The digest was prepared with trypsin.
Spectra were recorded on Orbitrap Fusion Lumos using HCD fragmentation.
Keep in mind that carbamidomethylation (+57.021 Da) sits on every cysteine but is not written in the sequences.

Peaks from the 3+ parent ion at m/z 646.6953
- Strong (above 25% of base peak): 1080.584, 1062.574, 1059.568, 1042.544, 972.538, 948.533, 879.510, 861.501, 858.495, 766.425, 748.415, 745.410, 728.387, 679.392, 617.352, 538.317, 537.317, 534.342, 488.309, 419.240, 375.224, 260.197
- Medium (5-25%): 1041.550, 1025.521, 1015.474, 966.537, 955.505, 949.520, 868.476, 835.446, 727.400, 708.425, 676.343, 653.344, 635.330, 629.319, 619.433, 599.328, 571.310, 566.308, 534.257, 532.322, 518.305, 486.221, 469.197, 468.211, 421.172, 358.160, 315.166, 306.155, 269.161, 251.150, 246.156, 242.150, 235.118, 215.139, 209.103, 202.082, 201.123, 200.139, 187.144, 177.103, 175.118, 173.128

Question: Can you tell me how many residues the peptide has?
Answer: 17 residues.

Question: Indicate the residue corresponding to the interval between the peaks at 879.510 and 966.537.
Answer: The spacing comes out at 87.027. That corresponds to serine (S), residue mass 87.032.

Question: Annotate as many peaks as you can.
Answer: y2 +LK = 260.20 | y3 +D = 375.22 | y4 +L = 488.31 | y5 +E = 617.35 | y6 +Q = 745.41 | y7 +L = 858.50 | y8 +N = 972.54 | y9 +S = 1059.57 | b4 = 419.24 | b5 +I = 532.32 | b6 +F = 679.39 | b7 +S = 766.43 | b8 +L = 879.51 | b9 +S = 966.54 | b10 +N = 1080.58 | y6-H2O = 727.40 | y6-NH3 = 728.39 | y8-NH3 = 955.51 | y9-H2O = 1041.55 | y9-NH3 = 1042.54 | b7-H2O = 748.42 | b8-H2O = 861.50 | b9-H2O = 948.53 | b10-H2O = 1062.57 | SL-CO internal = 173.13 | SL internal = 201.12 | SN internal = 202.08 | HA internal = 209.10 | PH internal = 235.12 | LQ internal = 242.15 | PHA internal = 306.16 | LSN internal = 315.17 | ELD internal = 358.16 | QELD internal = 486.22 | PHAIF internal = 566.31 | PHAIFS internal = 653.34

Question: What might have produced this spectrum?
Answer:
#1 IPHAIFSLSNLQELDLK, 0.99